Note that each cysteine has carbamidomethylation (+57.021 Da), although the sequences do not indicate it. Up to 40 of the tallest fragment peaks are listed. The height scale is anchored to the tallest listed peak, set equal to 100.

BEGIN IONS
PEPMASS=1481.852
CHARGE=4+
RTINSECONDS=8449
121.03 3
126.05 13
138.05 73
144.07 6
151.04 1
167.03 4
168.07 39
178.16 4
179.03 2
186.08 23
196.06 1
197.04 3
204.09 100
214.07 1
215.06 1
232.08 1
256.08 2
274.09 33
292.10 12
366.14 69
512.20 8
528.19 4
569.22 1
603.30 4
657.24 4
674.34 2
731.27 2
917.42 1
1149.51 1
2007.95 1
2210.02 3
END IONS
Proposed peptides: not identified
Neutral mass: 5923.379 Da

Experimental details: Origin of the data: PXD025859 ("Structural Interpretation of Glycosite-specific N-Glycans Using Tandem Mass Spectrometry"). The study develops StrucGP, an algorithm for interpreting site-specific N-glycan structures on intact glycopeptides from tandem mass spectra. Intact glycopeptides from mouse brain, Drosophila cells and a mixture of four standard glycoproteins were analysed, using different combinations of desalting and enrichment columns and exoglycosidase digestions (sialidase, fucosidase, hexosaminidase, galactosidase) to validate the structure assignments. Proteins reduced (DTT), alkylated (iodoacetamide), trypsin digested twice, desalted on C18/HLB; intact glycopeptides enriched by Oasis MAX and/or ZIC-HILIC in different orders; some treated with exoglycosidases; LC-MS/MS on Orbitrap Fusion Lumos with stepped collision energy. Sample details: organism: Mus musculus; material: brain; treatment: untreated; extract: C18 desalting, MAX then HILIC glycopeptide enrichment. Digestion enzyme: trypsin. Spectra from Orbitrap Fusion Lumos, fragmentation method HCD.